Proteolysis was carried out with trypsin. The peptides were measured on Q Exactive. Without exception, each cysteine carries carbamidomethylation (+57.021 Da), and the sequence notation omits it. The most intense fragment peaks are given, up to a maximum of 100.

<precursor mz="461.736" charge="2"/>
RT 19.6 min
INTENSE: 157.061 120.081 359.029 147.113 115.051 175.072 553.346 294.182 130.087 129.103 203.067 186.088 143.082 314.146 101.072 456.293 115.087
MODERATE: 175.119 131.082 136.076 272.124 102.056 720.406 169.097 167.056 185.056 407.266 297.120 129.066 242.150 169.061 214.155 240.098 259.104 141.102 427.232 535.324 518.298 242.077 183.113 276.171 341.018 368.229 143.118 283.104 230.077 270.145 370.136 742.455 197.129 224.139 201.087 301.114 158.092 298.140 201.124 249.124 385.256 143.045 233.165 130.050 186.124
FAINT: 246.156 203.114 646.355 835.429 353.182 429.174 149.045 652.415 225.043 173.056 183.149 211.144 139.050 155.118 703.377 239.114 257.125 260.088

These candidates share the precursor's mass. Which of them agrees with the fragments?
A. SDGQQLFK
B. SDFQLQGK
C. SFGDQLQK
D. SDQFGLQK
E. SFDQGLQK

SDGQQLFK, choice A. How many b and y ions match? 8 for A, 4 for B, 2 for C, 4 for D and 2 for E.

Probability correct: 99%
Assignments: F immonium (120.081) | y1 (147.113) | a2 (175.072) | y2 (294.182) | y1-NH3 (130.087) | y1-H2O (129.103) | b2 (203.067) | internal-GQQ (314.146) | Q immonium (101.072) | y6 (720.406) | b2-H2O (185.056) | y3 (407.266) | internal-GQQL (427.232) | y4 (535.324) | y4-NH3 (518.298) | b3-H2O (242.077) | y2-H2O (276.171) | b4-H2O (370.136) | internal-DGQ (301.114) | y5-NH3 (646.355) | y7 (835.429) | internal-DGQQ (429.174) | y6-NH3 (703.377) | b3 (260.088)